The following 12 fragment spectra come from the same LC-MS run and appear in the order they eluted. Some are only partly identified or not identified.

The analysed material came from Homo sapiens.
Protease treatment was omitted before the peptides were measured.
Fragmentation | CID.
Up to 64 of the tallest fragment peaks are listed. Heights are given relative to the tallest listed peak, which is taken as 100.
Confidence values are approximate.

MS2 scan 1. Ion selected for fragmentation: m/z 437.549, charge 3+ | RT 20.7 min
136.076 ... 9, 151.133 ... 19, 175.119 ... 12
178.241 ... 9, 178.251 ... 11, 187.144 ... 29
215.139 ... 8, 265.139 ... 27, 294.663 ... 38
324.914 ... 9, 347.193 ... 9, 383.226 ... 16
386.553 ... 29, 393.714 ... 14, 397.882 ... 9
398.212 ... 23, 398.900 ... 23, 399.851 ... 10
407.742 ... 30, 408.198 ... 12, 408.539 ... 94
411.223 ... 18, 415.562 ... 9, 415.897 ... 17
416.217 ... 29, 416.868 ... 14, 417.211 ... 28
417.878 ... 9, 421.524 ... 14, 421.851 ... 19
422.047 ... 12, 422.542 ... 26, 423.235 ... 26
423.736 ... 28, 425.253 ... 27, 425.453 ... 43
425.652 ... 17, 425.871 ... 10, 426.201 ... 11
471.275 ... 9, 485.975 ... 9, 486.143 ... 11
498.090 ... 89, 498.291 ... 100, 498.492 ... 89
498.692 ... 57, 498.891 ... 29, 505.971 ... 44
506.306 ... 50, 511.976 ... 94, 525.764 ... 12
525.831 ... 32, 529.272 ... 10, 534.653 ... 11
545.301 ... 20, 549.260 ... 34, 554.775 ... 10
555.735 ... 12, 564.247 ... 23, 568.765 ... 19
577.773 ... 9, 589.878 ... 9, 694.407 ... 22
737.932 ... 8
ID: unassigned

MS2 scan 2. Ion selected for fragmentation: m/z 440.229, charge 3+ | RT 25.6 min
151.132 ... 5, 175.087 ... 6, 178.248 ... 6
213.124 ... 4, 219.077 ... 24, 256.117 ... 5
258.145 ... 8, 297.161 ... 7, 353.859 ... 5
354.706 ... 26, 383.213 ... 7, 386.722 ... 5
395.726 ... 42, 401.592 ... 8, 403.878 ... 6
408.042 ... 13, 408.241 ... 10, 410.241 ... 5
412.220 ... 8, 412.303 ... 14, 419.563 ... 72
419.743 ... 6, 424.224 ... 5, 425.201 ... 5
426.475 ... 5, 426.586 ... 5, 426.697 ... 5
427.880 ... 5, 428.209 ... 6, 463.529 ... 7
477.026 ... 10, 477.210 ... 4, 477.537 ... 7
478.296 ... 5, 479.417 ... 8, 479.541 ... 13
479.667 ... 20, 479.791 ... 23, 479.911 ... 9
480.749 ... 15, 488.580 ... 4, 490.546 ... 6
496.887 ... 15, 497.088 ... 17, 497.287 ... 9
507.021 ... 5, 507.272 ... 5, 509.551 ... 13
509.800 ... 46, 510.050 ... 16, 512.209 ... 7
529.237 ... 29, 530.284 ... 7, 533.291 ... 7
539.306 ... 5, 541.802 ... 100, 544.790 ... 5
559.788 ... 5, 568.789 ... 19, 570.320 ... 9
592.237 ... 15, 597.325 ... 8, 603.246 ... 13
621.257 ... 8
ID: unknown

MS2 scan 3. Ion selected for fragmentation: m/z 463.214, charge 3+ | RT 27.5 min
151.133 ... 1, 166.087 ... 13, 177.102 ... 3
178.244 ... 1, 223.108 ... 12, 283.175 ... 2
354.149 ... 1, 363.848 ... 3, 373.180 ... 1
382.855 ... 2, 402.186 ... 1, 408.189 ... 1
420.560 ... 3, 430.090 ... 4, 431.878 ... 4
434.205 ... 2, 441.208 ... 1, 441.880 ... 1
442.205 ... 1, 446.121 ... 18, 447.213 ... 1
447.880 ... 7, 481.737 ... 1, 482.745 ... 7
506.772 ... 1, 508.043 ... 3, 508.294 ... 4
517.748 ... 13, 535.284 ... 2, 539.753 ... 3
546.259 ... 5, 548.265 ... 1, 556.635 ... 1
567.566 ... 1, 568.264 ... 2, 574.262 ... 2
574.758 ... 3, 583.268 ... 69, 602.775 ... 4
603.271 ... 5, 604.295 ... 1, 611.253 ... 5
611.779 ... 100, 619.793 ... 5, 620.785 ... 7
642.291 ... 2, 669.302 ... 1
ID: no reliable match

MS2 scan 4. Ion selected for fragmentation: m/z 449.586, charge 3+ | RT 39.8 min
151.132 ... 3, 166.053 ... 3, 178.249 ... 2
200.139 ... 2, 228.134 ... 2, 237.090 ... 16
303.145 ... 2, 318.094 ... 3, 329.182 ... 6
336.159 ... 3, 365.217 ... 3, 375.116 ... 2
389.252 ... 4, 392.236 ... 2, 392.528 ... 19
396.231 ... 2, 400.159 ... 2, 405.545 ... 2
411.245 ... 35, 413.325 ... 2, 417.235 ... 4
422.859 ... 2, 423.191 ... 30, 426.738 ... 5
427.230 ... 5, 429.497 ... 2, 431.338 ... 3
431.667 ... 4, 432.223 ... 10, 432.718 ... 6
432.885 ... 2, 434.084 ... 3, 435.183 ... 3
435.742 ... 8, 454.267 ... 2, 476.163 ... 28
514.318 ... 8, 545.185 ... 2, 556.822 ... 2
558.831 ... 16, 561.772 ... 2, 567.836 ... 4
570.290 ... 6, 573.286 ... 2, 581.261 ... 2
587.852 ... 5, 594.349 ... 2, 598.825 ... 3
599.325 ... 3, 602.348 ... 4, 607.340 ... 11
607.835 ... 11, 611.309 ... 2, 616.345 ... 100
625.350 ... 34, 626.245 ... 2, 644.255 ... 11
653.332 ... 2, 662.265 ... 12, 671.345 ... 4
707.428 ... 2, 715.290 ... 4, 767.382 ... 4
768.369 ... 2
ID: unassigned

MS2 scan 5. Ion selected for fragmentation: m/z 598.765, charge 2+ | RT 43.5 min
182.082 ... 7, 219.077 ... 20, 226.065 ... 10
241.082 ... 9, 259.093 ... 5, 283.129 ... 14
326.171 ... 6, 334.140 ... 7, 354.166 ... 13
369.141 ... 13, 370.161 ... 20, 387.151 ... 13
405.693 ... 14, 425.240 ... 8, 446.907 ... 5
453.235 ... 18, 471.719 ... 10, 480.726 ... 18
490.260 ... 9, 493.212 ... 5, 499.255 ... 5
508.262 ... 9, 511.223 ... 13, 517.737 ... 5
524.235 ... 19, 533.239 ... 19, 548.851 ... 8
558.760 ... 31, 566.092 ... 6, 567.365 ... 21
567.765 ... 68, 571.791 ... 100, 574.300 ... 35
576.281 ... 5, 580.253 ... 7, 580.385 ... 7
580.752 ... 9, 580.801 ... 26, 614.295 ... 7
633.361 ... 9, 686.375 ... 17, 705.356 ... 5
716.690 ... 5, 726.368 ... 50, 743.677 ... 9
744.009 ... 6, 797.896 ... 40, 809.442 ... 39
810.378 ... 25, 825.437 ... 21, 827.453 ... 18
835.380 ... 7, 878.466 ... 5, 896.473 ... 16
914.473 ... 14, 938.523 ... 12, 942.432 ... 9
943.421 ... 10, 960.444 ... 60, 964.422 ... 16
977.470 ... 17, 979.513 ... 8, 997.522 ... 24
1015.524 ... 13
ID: no reliable match
Seems to contain ions of: EEIVKEVSTY (2+, m/z 598.81): y1 182.082, b2 259.093, y2 283.129, y3 370.161, y6 726.368, y7 825.437, b7 827.453, y8 938.523, b9 1015.524

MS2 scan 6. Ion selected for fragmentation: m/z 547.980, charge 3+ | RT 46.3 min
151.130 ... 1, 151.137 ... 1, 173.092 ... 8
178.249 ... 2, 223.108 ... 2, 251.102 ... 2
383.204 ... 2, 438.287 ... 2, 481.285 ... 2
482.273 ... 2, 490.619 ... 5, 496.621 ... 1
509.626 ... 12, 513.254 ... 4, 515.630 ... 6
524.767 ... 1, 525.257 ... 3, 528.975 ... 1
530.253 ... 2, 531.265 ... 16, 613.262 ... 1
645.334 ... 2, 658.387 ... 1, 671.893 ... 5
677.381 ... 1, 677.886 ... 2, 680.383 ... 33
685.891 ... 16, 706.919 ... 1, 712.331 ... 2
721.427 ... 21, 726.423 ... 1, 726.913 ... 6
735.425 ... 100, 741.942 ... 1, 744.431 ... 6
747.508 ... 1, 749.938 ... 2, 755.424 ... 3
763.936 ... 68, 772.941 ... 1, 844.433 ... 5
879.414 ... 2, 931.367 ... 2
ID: GPKPLFRRMSSLVGP, good, 90%
Assignments:
- 173.092: y2 +GP
- 680.383: y12++
- 744.431: y13++ +K
- 496.621: y13+++
- 528.975: y14+++ +P
- 685.891: b12++
- 735.425: b13++ +V
- 763.936: b14++ +G
- 677.381: b12-NH3++
- 726.423: b13-H2O++
- 726.913: b13-NH3++
- 755.424: b14-NH3++
- 677.886: b12-NH3++ 13C

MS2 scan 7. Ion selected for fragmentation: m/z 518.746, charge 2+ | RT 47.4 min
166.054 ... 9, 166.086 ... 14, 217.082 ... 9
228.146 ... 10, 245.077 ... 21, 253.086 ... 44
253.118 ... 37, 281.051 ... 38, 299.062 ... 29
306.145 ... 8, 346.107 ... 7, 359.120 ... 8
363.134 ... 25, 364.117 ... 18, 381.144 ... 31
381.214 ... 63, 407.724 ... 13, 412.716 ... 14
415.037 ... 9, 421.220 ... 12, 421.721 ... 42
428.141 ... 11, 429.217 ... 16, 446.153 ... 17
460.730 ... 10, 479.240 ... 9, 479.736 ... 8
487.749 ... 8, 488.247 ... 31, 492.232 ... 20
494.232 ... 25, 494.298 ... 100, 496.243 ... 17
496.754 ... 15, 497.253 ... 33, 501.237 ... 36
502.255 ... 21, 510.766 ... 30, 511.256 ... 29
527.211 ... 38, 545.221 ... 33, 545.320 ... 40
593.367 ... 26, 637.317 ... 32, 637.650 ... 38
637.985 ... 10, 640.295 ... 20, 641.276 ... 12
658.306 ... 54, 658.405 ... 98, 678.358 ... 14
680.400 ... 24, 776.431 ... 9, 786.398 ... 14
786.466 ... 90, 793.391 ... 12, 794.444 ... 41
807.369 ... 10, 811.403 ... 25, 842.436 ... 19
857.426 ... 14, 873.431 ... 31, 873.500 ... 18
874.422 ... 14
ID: no peptide assigned

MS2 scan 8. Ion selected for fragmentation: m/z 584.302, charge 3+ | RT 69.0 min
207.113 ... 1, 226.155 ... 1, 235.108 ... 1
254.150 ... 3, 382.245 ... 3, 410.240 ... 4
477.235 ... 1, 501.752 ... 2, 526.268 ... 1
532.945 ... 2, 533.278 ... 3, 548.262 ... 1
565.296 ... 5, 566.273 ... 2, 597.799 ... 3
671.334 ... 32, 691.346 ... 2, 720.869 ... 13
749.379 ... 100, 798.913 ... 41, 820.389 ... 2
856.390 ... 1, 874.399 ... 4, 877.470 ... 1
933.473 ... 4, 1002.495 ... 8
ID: GPVGVFEWEAFARGTK, good, 90%
Assignments:
- 533.278: y9++
- 597.799: y10++ +E
- 671.334: y11++ +F
- 720.869: y12++ +V
- 749.379: y13++ +G
- 798.913: y14++ +V
- 532.945: y14+++
- 565.296: y15+++ +P
- 254.150: b3 +GPV
- 410.240: b5 +GV
- 226.155: a3
- 382.245: a5
Further peaks fit a co-eluting peptide: AYLESFYKF (2+, m/z 584.29): b2 235.108, b4 477.235, y5 691.346, y6 820.389, b7 874.399, y7 933.473, b8 1002.495

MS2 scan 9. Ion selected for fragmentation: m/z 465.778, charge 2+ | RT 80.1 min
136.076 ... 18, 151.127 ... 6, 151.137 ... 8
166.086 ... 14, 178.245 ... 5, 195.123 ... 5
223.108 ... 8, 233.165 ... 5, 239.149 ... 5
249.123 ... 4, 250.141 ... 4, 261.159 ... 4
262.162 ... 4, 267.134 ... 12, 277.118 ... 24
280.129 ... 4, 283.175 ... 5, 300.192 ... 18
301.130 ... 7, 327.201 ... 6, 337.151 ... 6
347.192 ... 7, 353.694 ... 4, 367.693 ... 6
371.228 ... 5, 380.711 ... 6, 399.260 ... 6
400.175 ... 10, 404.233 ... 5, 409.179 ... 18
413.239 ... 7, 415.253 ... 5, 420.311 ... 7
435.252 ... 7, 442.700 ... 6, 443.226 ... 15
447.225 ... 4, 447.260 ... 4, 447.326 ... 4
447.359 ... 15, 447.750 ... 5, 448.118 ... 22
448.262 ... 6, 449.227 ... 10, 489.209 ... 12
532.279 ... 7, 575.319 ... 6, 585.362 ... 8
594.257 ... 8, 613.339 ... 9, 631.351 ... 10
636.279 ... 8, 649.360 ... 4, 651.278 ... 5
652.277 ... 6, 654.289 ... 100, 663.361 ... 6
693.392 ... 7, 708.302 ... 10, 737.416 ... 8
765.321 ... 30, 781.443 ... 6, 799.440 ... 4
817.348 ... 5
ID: unknown

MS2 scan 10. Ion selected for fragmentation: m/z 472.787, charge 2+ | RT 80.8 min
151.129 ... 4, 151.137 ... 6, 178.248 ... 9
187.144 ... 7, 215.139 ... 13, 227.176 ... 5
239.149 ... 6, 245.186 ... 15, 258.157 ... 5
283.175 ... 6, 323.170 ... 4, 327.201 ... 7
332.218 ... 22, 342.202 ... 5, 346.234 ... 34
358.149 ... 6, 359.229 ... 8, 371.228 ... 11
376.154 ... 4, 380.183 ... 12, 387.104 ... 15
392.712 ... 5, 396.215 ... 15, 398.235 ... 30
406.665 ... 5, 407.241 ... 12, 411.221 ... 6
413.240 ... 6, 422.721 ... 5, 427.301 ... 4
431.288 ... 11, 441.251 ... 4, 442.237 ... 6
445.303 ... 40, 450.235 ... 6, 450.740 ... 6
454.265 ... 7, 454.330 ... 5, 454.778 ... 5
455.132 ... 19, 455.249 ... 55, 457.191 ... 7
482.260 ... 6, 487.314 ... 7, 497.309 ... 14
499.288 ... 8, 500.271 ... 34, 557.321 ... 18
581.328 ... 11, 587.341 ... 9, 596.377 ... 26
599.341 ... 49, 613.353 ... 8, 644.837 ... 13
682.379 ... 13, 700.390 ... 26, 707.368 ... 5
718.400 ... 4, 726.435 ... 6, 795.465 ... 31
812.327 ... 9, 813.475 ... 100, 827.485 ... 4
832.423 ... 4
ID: LLDGTVTLI, good, 90%
Assignments:
- 245.186: y2 +LI
- 346.234: y3 +T
- 445.303: y4 +V
- 718.400: y7 +DGT
- 227.176: b2 +LL
- 342.202: b3 +D
- 500.271: b5 +GT
- 599.341: b6 +V
- 700.390: b7 +T
- 813.475: b8 +L
- 482.260: b5-H2O
- 581.328: b6-H2O
- 682.379: b7-H2O
- 795.465: b8-H2O
- 187.144: int. TL-CO
- 215.139: int. TL

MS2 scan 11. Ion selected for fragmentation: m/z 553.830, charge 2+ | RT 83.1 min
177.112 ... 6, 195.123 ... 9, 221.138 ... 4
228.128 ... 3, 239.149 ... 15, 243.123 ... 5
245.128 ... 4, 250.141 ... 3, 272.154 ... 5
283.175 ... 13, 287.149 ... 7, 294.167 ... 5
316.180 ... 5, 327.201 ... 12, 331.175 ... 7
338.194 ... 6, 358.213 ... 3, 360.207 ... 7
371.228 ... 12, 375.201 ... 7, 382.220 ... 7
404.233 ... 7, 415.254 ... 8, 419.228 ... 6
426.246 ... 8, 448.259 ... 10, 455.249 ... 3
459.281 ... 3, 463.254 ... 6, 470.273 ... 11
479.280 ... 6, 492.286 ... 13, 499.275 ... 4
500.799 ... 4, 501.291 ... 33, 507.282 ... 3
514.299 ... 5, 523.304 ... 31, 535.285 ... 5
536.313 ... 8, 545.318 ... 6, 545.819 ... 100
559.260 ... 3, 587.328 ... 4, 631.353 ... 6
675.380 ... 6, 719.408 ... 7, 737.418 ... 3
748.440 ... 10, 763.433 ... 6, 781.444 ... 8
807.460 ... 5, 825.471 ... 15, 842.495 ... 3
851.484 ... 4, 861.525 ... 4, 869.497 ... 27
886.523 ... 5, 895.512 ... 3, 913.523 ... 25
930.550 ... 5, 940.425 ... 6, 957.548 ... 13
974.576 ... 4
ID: not identified

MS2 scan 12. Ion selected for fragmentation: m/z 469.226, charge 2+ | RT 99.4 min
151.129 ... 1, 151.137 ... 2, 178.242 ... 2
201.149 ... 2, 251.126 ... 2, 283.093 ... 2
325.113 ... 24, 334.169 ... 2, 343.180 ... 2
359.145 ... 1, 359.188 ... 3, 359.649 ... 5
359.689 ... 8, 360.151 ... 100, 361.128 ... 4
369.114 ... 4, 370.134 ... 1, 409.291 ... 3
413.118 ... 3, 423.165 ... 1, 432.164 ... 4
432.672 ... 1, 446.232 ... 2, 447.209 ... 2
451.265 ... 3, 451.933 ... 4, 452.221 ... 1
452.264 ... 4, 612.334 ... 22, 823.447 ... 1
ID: unidentified